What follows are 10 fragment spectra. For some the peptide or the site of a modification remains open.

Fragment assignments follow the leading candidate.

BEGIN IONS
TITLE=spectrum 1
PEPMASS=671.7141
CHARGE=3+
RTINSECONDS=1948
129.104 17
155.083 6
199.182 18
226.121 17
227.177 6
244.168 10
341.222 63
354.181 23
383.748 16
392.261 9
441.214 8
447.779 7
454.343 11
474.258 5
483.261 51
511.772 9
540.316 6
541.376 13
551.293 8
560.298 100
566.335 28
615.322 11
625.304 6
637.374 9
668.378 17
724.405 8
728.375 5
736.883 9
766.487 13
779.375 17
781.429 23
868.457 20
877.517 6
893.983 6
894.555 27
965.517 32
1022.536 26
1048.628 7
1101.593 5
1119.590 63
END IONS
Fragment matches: 244.168 (y2+ +PK), 341.222 (y3+ +P), 566.335 (y5+ +PQ), 637.374 (y6+ +A), 724.405 (y7+ +S), 781.429 (y8+ +G), 868.457 (y9+ +S), 965.517 (y10+ +P), 483.261 (y10++), 1022.536 (y11+ +G), 511.772 (y11++), 1119.590 (y12+ +P), 560.298 (y12++), 736.883 (y15++ +PQQ), 893.983 (y18++ +KVS), 227.177 (b2+ +LL), 454.343 (b4+ +KV), 541.376 (b5+ +S), 766.487 (b7+ +PQ), 383.748 (b7++), 894.555 (b8+ +Q), 447.779 (b8++), 1048.628 (b10+ +PG), 129.104 (y1-H2O+), 474.258 (y10-H2O++), 551.293 (y12-H2O++), 615.322 (y13-H2O++), 728.375 (y15-NH3++), 877.517 (b8-NH3+), 199.182 (a2+), 155.083 (internal PG), 226.121 (internal PQ), 354.181 (internal PQQ), 441.214 (internal SPQQ)
Ranked matches:
  LLKVSPQQPGPSGSAPQPPK: 99%

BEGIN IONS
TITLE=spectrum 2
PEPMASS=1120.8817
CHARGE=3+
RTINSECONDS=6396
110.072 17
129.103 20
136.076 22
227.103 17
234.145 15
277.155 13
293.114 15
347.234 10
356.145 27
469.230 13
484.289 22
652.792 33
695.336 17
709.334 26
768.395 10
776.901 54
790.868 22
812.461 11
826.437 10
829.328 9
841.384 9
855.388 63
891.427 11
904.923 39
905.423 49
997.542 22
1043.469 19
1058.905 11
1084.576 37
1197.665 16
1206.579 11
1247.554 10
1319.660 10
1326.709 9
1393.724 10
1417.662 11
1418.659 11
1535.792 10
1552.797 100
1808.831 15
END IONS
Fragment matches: 234.145 (y2+ +SK), 484.289 (y4+ +HL), 812.461 (y7+ +TNI), 997.542 (y9+ +GQ), 1084.576 (y10+ +S), 1197.665 (y11+ +L), 1326.709 (y12+ +E), 1552.797 (y14+ +PE), 776.901 (y14++), 826.437 (y15++ +V), 829.328 (b7+), 1043.469 (b9+ +TI), 1247.554 (b11+ +GF), 652.792 (b12++ +G), 1417.662 (b13+ +I), 709.334 (b13++), 790.868 (b14++ +Y), 855.388 (b15++ +E), 1808.831 (b16+ +V), 904.923 (b16++), 129.103 (y1-H2O+), 768.395 (y14-NH3++), 227.103 (internal PE), 277.155 (internal IY), 293.114 (internal YE), 356.145 (internal PEE), 469.230 (internal PEEL), 110.072 (imm H), 136.076 (imm Y), 905.423 (b16++ 13C), 1418.659 (b13+ 13C)
Ranked matches:
  KMGEDMHTIGFGIYEVPEELSGQTNIHLSK: 99%

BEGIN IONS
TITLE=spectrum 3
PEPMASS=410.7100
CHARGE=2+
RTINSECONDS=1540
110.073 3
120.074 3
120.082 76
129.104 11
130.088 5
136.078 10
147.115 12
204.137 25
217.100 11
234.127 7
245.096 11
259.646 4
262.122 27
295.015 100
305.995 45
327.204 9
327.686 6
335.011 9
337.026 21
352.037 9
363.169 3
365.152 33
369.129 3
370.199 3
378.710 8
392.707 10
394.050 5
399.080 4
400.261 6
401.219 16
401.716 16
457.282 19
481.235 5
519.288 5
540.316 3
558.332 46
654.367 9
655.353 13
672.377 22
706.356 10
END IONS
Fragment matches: 147.115 (y1+ +K), 204.137 (y2+ +G), 400.261 (y4+ +PV), 457.282 (y5+ +G), 558.332 (y6+ +T), 672.377 (y7+ +N), 262.122 (b2+ +FN), 363.169 (b3+ +T), 129.104 (y1-H2O+), 130.088 (y1-NH3+), 540.316 (y6-H2O+), 654.367 (y7-H2O+), 655.353 (y7-NH3+), 327.686 (y7-H2O++), 245.096 (b2-NH3+), 234.127 (a2+), 401.219 (p-H2O++), 401.716 (p-NH3++), 120.082 (imm F)
Ranked matches:
  FNTGPVGK via the M+1 peak: 90%

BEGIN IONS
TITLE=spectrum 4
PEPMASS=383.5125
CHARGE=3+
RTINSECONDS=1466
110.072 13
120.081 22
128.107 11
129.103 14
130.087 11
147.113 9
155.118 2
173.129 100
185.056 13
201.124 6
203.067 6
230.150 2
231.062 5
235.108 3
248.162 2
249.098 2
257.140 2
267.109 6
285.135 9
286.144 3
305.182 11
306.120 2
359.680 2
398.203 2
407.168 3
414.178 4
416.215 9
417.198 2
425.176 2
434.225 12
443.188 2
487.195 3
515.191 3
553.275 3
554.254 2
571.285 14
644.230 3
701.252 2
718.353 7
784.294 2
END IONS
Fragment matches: 147.113 (y1+ +K), 248.162 (y2+ +T), 305.182 (y3+ +G), 434.225 (y4+ +Q(deam)), 571.285 (y5+ +H), 286.144 (y5++), 718.353 (y6+ +F), 359.680 (y6++), 417.198 (y7++ +D), 201.124 (b2+ +SI), 129.103 (y1-H2O+), 130.087 (y1-NH3+), 230.150 (y2-H2O+), 416.215 (y4-H2O+), 553.275 (y5-H2O+), 554.254 (y5-NH3+), 173.129 (a2+), 203.067 (internal DD-CO), 231.062 (internal DD), 257.140 (internal FH-CO), 267.109 (internal HQ(deam)), 285.135 (internal FH), 414.178 (internal FHQ(deam)), 425.176 (internal HQ(deam)GT), 515.191 (internal DDFH), 110.072 (imm H), 120.081 (imm F)
Ranked matches:
  SIDDFHQ(deam)GTK: 99%

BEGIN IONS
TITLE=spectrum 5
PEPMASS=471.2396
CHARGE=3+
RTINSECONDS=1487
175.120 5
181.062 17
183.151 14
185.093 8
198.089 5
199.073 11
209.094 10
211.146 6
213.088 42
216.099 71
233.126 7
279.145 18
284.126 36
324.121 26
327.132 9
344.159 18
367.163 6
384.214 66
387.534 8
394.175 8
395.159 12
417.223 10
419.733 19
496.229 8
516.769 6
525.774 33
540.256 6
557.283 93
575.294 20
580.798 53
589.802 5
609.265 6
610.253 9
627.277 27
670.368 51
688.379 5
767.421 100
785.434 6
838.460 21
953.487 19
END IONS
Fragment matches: 175.120 (y1+ +R), 417.223 (y4+ +GAN), 575.294 (y6+ +GT), 688.379 (y7+ +L), 785.434 (y8+ +P), 216.099 (b2+ +SQ), 344.159 (b3+ +Q), 627.277 (b6+ +PDA), 557.283 (y6-H2O+), 279.145 (y6-H2O++), 670.368 (y7-H2O+), 767.421 (y8-H2O+), 384.214 (y8-H2O++), 838.460 (y9-H2O+), 419.733 (y9-H2O++), 953.487 (y10-H2O+), 525.774 (y11-H2O++), 589.802 (y12-H2O++), 198.089 (b2-H2O+), 199.073 (b2-NH3+), 327.132 (b3-NH3+), 609.265 (b6-H2O+), 610.253 (b6-NH3+), 183.151 (internal PL-CO), 185.093 (internal PD-CO), 211.146 (internal PL), 213.088 (internal PD), 284.126 (internal PDA)
Ranked matches:
  SQQPDAPLGTGANR: 99%

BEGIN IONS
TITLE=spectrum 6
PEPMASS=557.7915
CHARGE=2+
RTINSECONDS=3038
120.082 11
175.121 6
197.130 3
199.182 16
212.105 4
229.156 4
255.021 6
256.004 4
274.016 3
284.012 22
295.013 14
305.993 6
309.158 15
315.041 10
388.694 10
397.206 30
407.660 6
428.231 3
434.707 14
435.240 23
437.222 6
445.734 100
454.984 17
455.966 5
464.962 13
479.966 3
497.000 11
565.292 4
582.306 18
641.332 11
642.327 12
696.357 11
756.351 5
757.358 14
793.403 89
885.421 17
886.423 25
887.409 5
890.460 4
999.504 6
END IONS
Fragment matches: 175.121 (y1+ +R), 435.240 (y3+ +PY), 582.306 (y4+ +F), 696.357 (y5+ +N), 793.403 (y6+ +P), 397.206 (y6++), 890.460 (y7+ +P), 445.734 (y7++), 565.292 (y4-NH3+), 388.694 (y6-NH3++), 437.222 (y7-NH3++), 197.130 (a2+), 212.105 (internal PN), 309.158 (internal PPN), 120.082 (imm F)
Ranked matches:
  (pyro)-QLPPNFPYR: 99%

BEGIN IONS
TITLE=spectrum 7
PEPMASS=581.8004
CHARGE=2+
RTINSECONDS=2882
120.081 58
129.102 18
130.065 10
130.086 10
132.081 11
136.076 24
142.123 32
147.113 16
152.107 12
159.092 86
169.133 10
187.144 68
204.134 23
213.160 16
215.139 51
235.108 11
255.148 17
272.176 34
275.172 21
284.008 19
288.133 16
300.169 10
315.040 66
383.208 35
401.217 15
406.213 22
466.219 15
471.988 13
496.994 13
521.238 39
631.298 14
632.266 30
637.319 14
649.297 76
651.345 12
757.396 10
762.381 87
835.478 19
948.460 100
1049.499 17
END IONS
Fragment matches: 147.113 (y1+ +K), 204.134 (y2+ +G), 275.172 (y3+ +A), 406.213 (y4+ +M), 521.238 (y5+ +N(deam)), 649.297 (y6+ +Q), 762.381 (y7+ +L), 948.460 (y8+ +W), 1049.499 (y9+ +T), 215.139 (b2+ +LT), 401.217 (b3+ +W), 129.102 (y1-H2O+), 130.086 (y1-NH3+), 632.266 (y6-NH3+), 466.219 (y8-NH3++), 383.208 (b3-H2O+), 187.144 (a2+), 272.176 (internal WL-CO), 288.133 (internal TW), 300.169 (internal WL), 159.092 (imm W)
Ranked matches:
  LTWLQN(deam)MAGK: 99%

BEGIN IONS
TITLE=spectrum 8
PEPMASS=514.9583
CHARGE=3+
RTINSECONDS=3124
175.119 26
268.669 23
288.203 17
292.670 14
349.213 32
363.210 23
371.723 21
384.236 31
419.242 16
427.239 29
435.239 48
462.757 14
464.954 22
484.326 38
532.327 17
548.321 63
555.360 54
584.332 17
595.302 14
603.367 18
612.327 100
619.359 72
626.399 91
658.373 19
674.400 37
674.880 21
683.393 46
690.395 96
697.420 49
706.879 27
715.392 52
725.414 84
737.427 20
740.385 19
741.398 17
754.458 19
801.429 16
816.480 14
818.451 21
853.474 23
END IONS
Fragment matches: 175.119 (y1+ +R), 288.203 (y2+ +L), 435.239 (y3+ +M(ox)), 548.321 (y4+ +L), 619.359 (y5+ +A), 690.395 (y6+ +A), 818.451 (y7+ +Q), 658.373 (y11++), 715.392 (y12++ +N), 384.236 (b3+ +INR), 612.327 (b5+ +PM), 725.414 (b6+ +L), 363.210 (b6++), 853.474 (b7+ +Q), 427.239 (b7++), 462.757 (b8++ +A), 484.326 (y4-CH4SO+), 555.360 (y5-CH4SO+), 626.399 (y6-CH4SO+), 754.458 (y7-CH4SO+), 801.429 (y7-NH3+), 683.393 (y12-CH4SO++), 706.879 (y12-NH3++), 595.302 (b5-NH3+), 584.332 (a5+), 697.420 (a6+)
Ranked matches:
  INRPMLQAALM(ox)LR: 99%

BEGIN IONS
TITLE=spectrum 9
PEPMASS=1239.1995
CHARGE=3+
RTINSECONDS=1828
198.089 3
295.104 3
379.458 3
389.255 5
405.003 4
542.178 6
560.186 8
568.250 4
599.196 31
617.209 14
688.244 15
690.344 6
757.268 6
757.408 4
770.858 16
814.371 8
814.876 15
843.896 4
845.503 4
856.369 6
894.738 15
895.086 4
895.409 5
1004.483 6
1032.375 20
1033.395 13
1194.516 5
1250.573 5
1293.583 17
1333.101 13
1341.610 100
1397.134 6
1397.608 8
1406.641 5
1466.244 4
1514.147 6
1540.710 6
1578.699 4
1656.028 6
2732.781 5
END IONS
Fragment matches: 389.255 (y3+ +TLR), 690.344 (y6+ +GED), 1004.483 (y9+ +GQE), 1540.710 (y15+), 770.858 (y15++), 814.371 (y16++ +S), 1194.516 (y23++), 1293.583 (y25++ +PT), 1406.641 (y27++ +EP), 1514.147 (y29++ +SQ), 1033.395 (b11+), 1333.101 (y26-H2O++), 1397.608 (y27-H2O++), 814.876 (y16++ 13C)
Ranked matches:
  EASDGTGASQEPPTTDSQEAQ(deam)SPGHSSAGQEGEDTLR: 40%
  EASDGTGASQEPPTTDSQ(deam)EAQSPGHSSAGQEGEDTLR: 30%
  EASDGTGASQ(deam)EPPTTDSQEAQSPGHSSAGQEGEDTLR: 10%
  EASDGTGASQEPPTTDSQEAQSPGHSSAGQEGEDTLR via the M+1 peak: 5%

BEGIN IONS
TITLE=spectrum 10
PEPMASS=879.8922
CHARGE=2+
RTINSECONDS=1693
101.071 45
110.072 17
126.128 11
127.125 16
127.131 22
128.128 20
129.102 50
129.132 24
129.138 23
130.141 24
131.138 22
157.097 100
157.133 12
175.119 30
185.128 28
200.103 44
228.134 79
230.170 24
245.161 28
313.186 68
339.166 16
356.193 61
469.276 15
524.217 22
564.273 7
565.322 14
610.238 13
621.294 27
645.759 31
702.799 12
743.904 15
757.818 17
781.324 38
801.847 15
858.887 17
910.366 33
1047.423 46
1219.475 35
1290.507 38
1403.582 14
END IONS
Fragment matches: 175.119 (y1+ +R), 564.273 (y5+), 621.294 (y6+ +G), 781.324 (y7+ +C(cam)), 910.366 (y8+ +E), 1047.423 (y9+ +H), 524.217 (y9++), 1219.475 (y11+ +GD), 610.238 (y11++), 1290.507 (y12+ +A), 645.759 (y12++), 801.847 (y15++ +AQL), 157.097 (b1+ +(carb)-L), 228.134 (b2+ +A), 356.193 (b3+ +Q), 469.276 (b4+ +L), 757.818 (y14-NH3++), 339.166 (b3-NH3+), 129.102 (a1+), 157.133 (internal LA-CO), 185.128 (internal LA), 200.103 (internal AQ), 313.186 (internal AQL), 101.071 (imm Q), 110.072 (imm H)
Ranked matches:
  (carb)-LAQLAGDHEC(cam)GSSSQR: 99%

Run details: The sample originates from Homo sapiens. The sample was digested using trypsin. The fragmentation method was HCD.